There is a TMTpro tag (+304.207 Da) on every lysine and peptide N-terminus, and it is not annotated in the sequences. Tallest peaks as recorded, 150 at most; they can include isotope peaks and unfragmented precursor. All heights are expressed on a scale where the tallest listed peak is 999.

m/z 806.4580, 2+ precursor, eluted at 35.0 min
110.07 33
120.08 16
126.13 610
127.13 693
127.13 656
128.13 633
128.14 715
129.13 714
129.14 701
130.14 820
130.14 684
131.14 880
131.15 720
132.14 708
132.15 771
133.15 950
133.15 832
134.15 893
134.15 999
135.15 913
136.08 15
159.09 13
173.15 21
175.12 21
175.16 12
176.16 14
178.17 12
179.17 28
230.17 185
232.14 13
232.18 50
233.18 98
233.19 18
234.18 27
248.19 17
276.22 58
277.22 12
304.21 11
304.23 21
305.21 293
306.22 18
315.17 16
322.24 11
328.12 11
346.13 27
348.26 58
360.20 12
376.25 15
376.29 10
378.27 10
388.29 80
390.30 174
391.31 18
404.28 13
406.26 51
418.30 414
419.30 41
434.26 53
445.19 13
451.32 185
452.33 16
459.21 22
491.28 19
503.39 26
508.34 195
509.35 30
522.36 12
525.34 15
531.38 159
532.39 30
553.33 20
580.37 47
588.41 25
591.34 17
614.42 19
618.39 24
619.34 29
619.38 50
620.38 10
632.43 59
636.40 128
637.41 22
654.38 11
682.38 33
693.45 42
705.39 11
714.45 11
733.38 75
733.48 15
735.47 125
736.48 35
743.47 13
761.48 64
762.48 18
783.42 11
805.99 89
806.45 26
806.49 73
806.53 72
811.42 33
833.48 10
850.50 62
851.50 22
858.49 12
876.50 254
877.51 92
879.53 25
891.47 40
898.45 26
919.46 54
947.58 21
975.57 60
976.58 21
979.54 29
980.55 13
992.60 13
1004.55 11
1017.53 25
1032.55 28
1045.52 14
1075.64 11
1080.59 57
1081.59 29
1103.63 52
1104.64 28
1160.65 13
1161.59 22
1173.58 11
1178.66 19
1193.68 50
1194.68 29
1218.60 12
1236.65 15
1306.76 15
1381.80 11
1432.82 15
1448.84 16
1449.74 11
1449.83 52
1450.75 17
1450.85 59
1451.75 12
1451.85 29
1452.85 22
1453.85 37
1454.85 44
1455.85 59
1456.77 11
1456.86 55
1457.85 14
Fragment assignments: 126.13 reporter ion; 127.13 reporter ion; 127.13 reporter ion; 128.13 reporter ion; 128.14 reporter ion; 129.13 reporter ion; 129.14 reporter ion; 130.14 reporter ion; 130.14 reporter ion; 131.14 reporter ion; 131.15 reporter ion; 132.14 reporter ion; 132.15 reporter ion; 133.15 reporter ion; 133.15 reporter ion; 134.15 reporter ion; 134.15 reporter ion; 135.15 reporter ion; 159.09 imm. W; 305.21 intact tag; 306.22 intact tag M+1; 406.26 a1; 434.26 b1; 451.32 y1; 452.33 y1 M+1; 491.28 b2; 580.37 y2; 591.34 a3; 619.34 b3; 693.45 y3; 705.39 a4; 733.38 b4; 806.45 prec^2; 879.53 y4; 891.47 a5; 919.46 b5; 1004.55 a6; 1032.55 b6; 1103.63 y6-H2O; 1104.64 y6-H2O M+1; 1160.65 y7-H2O; 1161.59 b7; 1178.66 y7
Match: EGQNWLEK, 99%
Chemical formula: C60[13C]14H116N14[15N]4O21
Calculated monoisotopic mass: 1610.8914 Da
Precursor mass error: +6.3 ppm
Share of listed intensity explained: 77%
Backbone bonds with an ion: 7 of 7
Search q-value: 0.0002
From protein: Signal peptidase complex catalytic subunit SEC11C (Sec11c, Q9D8V7)
Species: Mus musculus
Observed mass: 1610.901 Da
Apparently also in the isolation window: LITEDVQGK [z=2] - 508.34 y2; 531.38 b2; 632.43 b3; 636.40 y3; 735.47 y4; 761.48 b4; 850.50 y5; 876.50 b5; 975.57 b6; 979.54 y6; 1080.59 y7; 1193.68 y8

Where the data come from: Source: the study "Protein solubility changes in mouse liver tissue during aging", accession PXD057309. The sample was taken from Mus musculus. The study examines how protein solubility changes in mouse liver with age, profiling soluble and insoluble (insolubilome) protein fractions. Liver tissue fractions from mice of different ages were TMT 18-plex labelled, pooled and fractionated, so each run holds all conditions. Sample conditions: run type: fraction series; material: liver; fraction: 40. Enzyme used for proteolysis: trypsin. MS2 spectra: HCD, acquired on Orbitrap Exploris 480.